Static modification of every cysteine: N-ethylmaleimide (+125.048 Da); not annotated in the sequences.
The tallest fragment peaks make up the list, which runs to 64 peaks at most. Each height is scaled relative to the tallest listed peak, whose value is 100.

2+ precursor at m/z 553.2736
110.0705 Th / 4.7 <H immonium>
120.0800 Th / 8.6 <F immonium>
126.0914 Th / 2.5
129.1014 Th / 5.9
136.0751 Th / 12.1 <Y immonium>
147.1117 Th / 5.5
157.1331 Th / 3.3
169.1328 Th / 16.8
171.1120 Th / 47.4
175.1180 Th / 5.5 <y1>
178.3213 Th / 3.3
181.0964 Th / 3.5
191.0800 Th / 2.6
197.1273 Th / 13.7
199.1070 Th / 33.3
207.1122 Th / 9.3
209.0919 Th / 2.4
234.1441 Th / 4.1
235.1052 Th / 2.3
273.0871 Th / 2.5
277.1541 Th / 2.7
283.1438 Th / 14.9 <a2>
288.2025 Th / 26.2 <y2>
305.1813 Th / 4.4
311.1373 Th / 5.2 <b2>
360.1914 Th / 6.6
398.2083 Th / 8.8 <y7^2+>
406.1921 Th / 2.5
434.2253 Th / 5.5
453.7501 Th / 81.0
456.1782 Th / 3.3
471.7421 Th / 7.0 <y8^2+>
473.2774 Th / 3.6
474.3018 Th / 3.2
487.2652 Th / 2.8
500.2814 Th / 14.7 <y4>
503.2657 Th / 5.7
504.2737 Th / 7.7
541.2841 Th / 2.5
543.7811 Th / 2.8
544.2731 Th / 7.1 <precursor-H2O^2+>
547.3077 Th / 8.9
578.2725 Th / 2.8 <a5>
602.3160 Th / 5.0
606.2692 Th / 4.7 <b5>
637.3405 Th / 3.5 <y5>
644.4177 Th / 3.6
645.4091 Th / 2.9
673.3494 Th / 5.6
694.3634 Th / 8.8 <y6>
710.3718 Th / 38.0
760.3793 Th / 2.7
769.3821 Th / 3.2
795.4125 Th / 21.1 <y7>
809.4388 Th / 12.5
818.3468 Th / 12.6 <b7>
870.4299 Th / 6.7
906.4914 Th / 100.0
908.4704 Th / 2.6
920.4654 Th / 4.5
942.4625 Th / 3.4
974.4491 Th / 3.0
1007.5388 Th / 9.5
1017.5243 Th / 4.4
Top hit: YFTGHPDLR - 0.99
PTMs: none
Theoretical neutral mass: 1104.5352 Da
Mass error: -2.3 ppm
Share of listed intensity explained: 25%
Peptide ends: one end was not made by the enzyme
Residues whose order the peaks leave open: P6-D7

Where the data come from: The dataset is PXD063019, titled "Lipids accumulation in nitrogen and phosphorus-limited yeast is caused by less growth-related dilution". Species listed for the study: Yarrowia lipolytica and Rhodotorula toruloides. Experimental condition: strain: IFO0880; material: cells; method: label-free data-dependent acquisition, Orbitrap Fusion Lumos. Proteolysis was carried out with trypsin. The fragments were produced by HCD.